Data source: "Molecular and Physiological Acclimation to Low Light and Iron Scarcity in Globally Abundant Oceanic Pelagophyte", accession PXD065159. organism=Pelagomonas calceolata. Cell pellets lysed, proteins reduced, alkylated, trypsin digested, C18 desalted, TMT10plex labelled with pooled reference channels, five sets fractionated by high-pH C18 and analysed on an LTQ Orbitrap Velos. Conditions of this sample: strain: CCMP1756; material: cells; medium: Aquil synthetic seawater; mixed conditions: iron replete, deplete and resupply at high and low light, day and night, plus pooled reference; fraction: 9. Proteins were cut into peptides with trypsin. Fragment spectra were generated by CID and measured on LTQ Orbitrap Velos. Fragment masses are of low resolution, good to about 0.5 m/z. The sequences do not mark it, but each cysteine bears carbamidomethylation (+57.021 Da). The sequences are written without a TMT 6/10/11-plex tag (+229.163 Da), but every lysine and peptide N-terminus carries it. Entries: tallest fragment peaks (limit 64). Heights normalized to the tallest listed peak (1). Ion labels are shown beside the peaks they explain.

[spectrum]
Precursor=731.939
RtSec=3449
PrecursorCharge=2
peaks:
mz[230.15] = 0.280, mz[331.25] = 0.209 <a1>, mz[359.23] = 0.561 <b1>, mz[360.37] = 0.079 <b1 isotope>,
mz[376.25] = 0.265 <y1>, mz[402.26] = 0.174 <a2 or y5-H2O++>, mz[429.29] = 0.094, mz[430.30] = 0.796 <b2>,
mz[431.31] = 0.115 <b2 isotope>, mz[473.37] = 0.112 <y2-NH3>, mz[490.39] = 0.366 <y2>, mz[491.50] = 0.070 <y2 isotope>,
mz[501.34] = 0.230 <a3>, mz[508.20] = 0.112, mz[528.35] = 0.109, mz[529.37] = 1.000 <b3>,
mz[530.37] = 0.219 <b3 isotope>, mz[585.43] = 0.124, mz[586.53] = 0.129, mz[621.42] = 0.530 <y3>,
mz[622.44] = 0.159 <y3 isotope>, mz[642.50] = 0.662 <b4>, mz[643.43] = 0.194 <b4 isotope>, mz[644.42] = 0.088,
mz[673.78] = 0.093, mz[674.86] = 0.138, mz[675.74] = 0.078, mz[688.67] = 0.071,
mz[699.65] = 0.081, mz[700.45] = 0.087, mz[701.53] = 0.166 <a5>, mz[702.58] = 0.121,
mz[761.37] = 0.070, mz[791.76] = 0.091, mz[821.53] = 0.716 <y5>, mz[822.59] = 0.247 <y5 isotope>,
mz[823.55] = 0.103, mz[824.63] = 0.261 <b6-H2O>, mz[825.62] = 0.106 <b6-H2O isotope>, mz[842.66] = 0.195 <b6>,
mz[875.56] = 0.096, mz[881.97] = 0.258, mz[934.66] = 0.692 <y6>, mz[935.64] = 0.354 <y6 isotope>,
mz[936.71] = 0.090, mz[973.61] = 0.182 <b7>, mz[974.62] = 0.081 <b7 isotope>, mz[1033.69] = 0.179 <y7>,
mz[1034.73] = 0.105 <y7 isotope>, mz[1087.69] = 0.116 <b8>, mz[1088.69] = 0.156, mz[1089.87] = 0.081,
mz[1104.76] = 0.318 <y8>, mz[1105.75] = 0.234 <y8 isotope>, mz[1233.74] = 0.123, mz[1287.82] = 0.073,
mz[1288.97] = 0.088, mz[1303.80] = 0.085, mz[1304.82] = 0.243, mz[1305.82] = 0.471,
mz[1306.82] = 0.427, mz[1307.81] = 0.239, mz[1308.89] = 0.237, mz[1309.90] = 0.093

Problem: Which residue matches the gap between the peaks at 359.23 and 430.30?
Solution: The residue mass of alanine (A) is 71.04, which matches the gap of 71.07.

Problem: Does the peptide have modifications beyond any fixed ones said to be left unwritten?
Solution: No modification to report.

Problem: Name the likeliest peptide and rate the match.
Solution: EAVLSLMNK
Confidence: 0.99